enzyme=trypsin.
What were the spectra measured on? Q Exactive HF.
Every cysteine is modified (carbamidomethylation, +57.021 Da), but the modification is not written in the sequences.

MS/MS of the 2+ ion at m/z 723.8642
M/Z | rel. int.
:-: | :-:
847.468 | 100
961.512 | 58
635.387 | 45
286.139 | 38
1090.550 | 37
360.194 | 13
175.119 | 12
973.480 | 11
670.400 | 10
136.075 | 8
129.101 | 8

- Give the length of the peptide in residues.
  13 residues in total.

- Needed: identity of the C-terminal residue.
  R, arginine.

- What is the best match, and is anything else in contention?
  GDLAENPDAYIIR
How sure: 99%

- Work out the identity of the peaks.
  136.075 immonium Y
175.119 y1
286.139 b3
635.387 y5
847.468 y7
961.512 y8
1090.550 y9

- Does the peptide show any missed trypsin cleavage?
  Missed sites: 0.

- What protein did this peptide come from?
  D-3-phosphoglycerate dehydrogenase (IGS65_000500, A0AAX1K2S6), residues 27 to 39.

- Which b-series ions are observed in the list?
  b3.

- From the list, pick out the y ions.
  y1, y5, y7, y8 and y9.